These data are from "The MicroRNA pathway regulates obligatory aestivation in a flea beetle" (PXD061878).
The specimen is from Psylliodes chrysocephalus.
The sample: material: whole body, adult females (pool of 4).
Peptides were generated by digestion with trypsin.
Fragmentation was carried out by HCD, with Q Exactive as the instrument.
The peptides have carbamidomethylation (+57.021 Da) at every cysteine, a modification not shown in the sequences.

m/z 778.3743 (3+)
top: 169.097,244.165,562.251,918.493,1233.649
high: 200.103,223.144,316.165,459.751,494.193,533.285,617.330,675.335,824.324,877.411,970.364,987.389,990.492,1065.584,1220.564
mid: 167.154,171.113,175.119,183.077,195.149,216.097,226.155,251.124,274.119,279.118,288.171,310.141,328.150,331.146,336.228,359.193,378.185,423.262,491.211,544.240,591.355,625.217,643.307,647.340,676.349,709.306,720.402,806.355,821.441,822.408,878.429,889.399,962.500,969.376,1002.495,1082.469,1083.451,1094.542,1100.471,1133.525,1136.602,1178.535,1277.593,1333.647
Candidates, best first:
1. AQMYNTDYIPAFPTEYAIPK 99%
Precursor error: -3.2 ppm | Explained intensity: 64% | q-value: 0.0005 | Organism: Psylliodes chrysocephalus | Residues whose order the peaks leave open: A1-Q2, Y4-D7, T14-E15, Y16-I18, P19-K20
Annotated peaks: y8 = 918.493, PA internal = 169.097, y2 = 244.165, y11 = 1233.649, PTEYA internal = 562.251, PTEYAI internal = 675.335, y8 2+ = 459.751, PAF internal = 316.165, b2 = 200.103, y11 2+ = 617.330, b7 = 824.324, b8 = 987.389, b8-NH3 = 970.364, y9 2+ = 533.285, y7 = 821.441, b9 = 1100.471, PTE internal = 328.150, b8-H2O = 969.376, PTEY internal = 491.211, b3 = 331.146, y10 = 1136.602, y2-H2O = 226.155, b9-NH3 = 1083.451, PAFPTE internal = 643.307, b2-NH3 = 183.077, NT internal = 216.097, y5 = 591.355, b9-H2O = 1082.469, PTE-H2O internal = 310.141